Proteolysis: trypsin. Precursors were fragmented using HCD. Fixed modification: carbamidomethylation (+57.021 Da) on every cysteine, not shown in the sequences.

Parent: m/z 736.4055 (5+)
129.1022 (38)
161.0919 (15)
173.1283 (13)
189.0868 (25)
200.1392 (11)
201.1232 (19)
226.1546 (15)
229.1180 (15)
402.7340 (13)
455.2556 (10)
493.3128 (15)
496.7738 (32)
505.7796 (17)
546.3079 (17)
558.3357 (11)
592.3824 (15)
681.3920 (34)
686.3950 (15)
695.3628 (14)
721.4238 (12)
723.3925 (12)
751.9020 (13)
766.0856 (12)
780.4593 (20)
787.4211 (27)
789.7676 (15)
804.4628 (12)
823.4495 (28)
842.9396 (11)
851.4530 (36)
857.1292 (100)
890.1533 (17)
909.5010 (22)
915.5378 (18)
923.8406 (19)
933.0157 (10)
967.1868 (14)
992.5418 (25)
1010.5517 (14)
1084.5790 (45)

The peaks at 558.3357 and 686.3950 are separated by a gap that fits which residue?
Taking the difference yields 128.0593, in agreement with glutamine (Q), residue mass 128.0586.

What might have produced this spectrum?
1) TSPKPAVVETVTTAKPQQIQALMDEVTKQGNIVR - 99%

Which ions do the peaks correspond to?
a2 161.09, int. TV-CO 173.13, b2 189.09, int. AK 200.14, int. TV 201.12, int. PK 226.15, int. VE 229.12, b9^2+ 455.26, int. PKPAV 493.31, b10-H2O^2+ 496.77, b10^2+ 505.78, b11-H2O^2+ 546.31, y5 558.34, int. PKPAVV 592.38, b7 681.39, y6 686.40, y12^2+ 695.36, y19^3+ 723.39, y13^2+ 751.90, y20^3+ 766.09, b8 780.46, y14^2+ 787.42, y21^3+ 789.77, y22^3+ 823.45, y15-NH3^2+ 842.94, y15^2+ 851.45, y23^3+ 857.13, y24^3+ 890.15, b9 909.50, y8 915.54, y25^3+ 923.84, b10-H2O 992.54, b10 1010.55, y19^2+ 1084.58

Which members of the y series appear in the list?
y5, y6, y8, y12, y13, y14, y15, y19, y20, y21, y22, y23, y24 and y25.